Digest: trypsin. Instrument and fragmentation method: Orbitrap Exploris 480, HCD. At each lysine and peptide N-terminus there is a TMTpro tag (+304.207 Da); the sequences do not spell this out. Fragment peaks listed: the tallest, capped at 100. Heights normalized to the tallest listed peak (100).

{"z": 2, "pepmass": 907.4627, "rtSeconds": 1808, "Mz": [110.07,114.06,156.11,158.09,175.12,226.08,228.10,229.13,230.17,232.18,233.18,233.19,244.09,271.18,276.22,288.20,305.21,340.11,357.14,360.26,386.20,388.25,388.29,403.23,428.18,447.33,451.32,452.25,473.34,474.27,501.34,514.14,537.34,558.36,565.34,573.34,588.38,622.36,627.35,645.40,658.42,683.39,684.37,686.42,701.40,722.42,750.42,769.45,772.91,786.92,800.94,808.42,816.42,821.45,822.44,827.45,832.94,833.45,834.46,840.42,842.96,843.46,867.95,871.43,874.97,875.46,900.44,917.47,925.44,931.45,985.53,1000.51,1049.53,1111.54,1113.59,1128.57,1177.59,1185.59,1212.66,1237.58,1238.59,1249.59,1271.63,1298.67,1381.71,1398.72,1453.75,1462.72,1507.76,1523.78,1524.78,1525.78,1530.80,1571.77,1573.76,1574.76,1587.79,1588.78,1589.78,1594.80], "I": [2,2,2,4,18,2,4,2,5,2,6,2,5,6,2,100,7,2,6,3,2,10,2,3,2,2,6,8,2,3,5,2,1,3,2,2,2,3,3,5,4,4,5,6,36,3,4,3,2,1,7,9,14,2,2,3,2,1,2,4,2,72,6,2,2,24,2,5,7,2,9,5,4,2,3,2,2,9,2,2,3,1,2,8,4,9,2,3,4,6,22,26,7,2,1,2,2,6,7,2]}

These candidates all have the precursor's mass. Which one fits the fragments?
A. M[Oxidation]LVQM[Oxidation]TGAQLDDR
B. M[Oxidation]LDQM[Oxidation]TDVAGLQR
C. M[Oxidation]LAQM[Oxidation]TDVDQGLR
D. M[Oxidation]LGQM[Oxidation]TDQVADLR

D; M[Oxidation]LGQM[Oxidation]TDQVADLR. Count the b and y ions that match: 5 for A, 5 for B, 5 for C and 13 for D.

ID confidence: 99%
Peak labels:
- y1-NH3+, 158.09
- y1+, 175.12
- y2-NH3+, 271.18
- y2+, 288.20
- tag ion, 305.21
- y3-NH3+, 386.20
- y3+, 403.23
- b1+, 452.25
- y4+, 474.27
- b2-CH4SO+, 501.34
- a2+, 537.34
- b3-CH4SO+, 558.36
- b2+, 565.34
- y5+, 573.34
- b3+, 622.36
- y6-H2O+, 683.39
- y6-NH3+, 684.37
- b4-CH4SO+, 686.42
- y6+, 701.40
- a4+, 722.42
- b4+, 750.42
- y7+, 816.42
- b5-CH4SO+, 833.45
- precursor-CH4SO++, 875.46
- y8-NH3+, 900.44
- y8+, 917.47
- y9-CH4SO+, 1000.51
- b7-CH4SO+, 1049.53
- y10-CH4SO+, 1128.57
- b8-CH4SO+, 1177.59
- y11-CH4SO+, 1185.59
- y11+, 1249.59
- y12-CH4SO+, 1298.67
- b11-CH4SO+, 1462.72